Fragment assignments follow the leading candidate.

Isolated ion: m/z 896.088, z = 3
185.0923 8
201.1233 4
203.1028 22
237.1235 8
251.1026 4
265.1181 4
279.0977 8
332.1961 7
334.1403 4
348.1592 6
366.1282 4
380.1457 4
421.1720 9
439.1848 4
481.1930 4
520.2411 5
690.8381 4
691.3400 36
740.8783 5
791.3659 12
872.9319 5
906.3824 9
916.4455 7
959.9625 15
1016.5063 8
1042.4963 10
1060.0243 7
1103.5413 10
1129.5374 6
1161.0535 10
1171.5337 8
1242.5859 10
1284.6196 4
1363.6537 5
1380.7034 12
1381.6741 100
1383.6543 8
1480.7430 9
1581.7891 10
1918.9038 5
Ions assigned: 185.09 [b2-H2O] | 201.12 [int SL] | 203.10 [b2] | 237.12 [int TY-CO] | 251.10 [int SY] | 265.12 [int TY] | 279.10 [int YD] | 332.20 [y2] | 348.16 [b3-H2O] | 366.13 [int YDS] | 380.15 [int TYD] | 439.18 [int SSYT] | 481.19 [b4] | 691.34 [y11++] | 740.88 [y12++] | 791.37 [y6] | 872.93 [y14++] | 906.38 [y7] | 916.45 [y15++] | 959.96 [y16++] | 1016.51 [y17++] | 1042.50 [y8] | 1060.02 [y18++] | 1103.54 [y19++] | 1161.05 [y20++] | 1171.53 [y9] | 1242.59 [y21++] | 1284.62 [y10] | 1363.65 [y11-H2O] | 1381.67 [y11] | 1480.74 [y12] | 1581.79 [y13] | 1918.90 [y16]
Peptide candidates:
1) TTYDSSLSSYTVPLEK(+8)DNSEEFR(+10): 0.99
Mods: a heavy SILAC label on K16 and a heavy SILAC label on R23; Formula: C103[13C]12H174N22[15N]6O45; Bond coverage: 17 of 22; Protein match: Ataxin-2-like protein (ATXN2L, Q8WWM7); Location: 268-290; Organism: Homo sapiens; Order not fixed by the main ion series: N18-E21, F22-R23

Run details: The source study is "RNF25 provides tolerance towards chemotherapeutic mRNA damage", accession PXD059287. The sample material stems from Homo sapiens. The study asks how cells tolerate RNA damage caused by the chemotherapeutic nucleoside analogue azacytidine, and identifies RNF25 as a resistance factor and GCN1/GCN2 as mediators of the integrated stress response. Triple-SILAC-labelled HAP1 cells of different genotypes (control AAVS, RNF25, GCN1 or GCN2 knockout) were treated with cytidine or azacytidine for 4 hours. Labels were pooled, and ubiquitylome (diGly) and phosphoproteome enrichments were analysed. Conditions of this sample: strain: HAP1; material: cells; dose: 5 µM; time: 4 hours; extract: diGly (ubiquitin remnant) peptide enrichment. Digested with trypsin. The peptide ions were fragmented by HCD; the mass spectrometer was Q Exactive Plus.